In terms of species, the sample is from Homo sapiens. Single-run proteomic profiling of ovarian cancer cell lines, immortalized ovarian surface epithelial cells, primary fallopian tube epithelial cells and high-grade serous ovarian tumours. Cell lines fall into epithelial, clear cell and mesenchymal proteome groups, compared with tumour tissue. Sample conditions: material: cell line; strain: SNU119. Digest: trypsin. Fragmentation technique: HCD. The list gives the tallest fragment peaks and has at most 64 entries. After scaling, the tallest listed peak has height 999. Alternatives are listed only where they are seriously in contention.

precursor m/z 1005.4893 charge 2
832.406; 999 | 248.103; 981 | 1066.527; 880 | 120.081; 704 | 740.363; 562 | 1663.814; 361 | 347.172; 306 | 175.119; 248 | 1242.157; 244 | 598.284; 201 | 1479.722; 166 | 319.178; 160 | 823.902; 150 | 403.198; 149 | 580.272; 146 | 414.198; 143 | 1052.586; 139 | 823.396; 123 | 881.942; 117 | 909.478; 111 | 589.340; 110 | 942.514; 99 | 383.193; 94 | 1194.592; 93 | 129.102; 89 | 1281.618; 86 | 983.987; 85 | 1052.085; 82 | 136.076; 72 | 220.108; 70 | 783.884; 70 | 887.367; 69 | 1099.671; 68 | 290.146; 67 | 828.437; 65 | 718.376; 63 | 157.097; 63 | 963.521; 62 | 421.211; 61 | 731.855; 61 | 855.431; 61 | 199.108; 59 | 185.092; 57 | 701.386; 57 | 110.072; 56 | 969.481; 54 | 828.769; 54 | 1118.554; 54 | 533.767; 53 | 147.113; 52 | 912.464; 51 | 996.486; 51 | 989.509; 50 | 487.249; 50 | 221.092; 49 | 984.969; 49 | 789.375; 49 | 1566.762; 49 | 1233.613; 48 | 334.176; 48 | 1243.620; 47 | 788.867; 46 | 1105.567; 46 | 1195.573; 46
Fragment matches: 110.07 [imm(H)], 120.08 [imm(F)], 157.10 [internal PS-CO], 175.12 [y1], 185.09 [internal PS], 199.11 [internal PT], 220.11 [a2], 248.10 [b2], 290.15 [y2], 319.18 [a3], 347.17 [b3], 383.19 [internal PSPT], 414.20 [internal PTSQ], 533.77 [y10++], 589.34 [y5], 598.28 [internal PSPTSQ], 718.38 [y6], 731.86 [y14-NH3++], 740.36 [y14++], 783.88 [y15++], 823.40 [y16-H2O++], 823.90 [y16-NH3++], 832.41 [y16++], 855.43 [y7], 881.94 [y17++], 912.46 [y8], 969.48 [y9], 996.49 [precursor-H2O++], 1066.53 [y10], 1194.59 [y11], 1281.62 [y12], 1479.72 [y14], 1566.76 [y15], 1663.81 [y16]
Top candidate: [Carbamyl]-GFVPSPTSQPGGHESLVDR
Conf.: 99%
Formula: C86H132N26O30; Monoisotopic mass: 2008.9603 Da; Explained intensity: 76%; Bonds covered: 14 of 18; Measured neutral mass: 2008.964 Da